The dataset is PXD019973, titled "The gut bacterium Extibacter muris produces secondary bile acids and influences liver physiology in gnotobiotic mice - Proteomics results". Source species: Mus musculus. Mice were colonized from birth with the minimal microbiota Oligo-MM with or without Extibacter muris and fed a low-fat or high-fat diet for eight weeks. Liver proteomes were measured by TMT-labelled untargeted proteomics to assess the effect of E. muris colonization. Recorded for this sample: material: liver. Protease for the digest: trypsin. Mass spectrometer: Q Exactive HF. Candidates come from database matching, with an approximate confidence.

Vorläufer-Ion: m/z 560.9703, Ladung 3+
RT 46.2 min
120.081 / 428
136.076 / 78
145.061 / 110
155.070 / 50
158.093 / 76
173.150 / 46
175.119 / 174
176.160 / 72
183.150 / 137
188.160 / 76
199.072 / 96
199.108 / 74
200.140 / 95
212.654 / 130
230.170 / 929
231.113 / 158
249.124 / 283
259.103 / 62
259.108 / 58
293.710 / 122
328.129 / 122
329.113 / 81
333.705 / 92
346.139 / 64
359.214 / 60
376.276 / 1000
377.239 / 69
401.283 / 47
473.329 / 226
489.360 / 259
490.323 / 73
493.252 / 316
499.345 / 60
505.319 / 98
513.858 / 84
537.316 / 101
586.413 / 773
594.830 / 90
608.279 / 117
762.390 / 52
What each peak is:
m/z 120.081: F immonium
m/z 158.093: y1-NH3
m/z 175.119: y1
m/z 230.170: cleaved tag
m/z 359.214: b1
m/z 493.252: y4
m/z 537.316: b5++
m/z 594.830: b6++
m/z 608.279: y5
Best candidate: [TMT6plex]-EK[TMT6plex]IEDN[Deamidated]GNFR
Assignment confidence: 60%
Runners-up: nothing close
Observed mass: 1679.889 Da